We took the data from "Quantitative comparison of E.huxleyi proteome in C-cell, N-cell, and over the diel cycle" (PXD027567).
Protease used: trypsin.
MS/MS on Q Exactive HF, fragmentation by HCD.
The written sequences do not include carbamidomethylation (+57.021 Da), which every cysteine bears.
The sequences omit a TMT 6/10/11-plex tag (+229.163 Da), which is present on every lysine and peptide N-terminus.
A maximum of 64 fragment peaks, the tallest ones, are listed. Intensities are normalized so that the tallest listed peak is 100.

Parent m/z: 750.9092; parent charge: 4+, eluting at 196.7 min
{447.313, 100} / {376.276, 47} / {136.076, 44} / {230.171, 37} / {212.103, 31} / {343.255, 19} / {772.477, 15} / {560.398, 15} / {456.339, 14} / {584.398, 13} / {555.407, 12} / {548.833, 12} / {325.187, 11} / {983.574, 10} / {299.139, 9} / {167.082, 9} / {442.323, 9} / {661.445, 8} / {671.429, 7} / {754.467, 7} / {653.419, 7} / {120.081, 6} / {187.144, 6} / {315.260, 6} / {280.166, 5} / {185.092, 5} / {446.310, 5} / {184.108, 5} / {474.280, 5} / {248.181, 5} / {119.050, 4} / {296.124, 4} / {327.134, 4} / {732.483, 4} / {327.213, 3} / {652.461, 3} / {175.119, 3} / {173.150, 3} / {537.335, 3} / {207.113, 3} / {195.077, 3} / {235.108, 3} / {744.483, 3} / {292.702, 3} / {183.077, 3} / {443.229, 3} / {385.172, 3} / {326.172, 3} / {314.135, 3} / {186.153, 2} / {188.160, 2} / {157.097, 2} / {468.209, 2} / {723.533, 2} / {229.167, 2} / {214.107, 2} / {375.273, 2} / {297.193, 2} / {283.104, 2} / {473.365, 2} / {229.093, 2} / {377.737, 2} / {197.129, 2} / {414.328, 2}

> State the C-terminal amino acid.
Lysine (K)

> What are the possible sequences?
LIQSTPNLYYYAANNPSEATIAK
Match confidence: very strong, 99%

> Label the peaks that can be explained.
136.076 Y immonium, 157.097 PS-CO internal, 167.082 PS-H2O internal, 184.108 PN-CO internal, 185.092 PS internal, 207.113 YA-CO internal, 212.103 PN internal, 229.093 NN internal, 230.171 cleaved tag, 235.108 YA internal, 296.124 PSE-H2O internal, 299.139 YY-CO internal, 314.135 PSE internal, 315.260 a1+, 325.187 PNL internal, 327.134 YY internal, 343.255 b1+, 376.276 y1+, 385.172 PSEA internal, 447.313 y2+, 456.339 b2+, 560.398 y3+, 584.398 b3+, 653.419 b4-H2O+, 661.445 y4+, 671.429 b4+, 732.483 y5+, 744.483 a5+, 754.467 b5-H2O+, 772.477 b5+, 983.574 b7+

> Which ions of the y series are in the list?
y1, y2, y3, y4 and y5.

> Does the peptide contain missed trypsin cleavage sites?
None present.

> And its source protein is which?
magnesium chelatase (EMIHUDRAFT_309350, R1F8J6), residues 637 to 659; it is shared, with other genes numbering 1.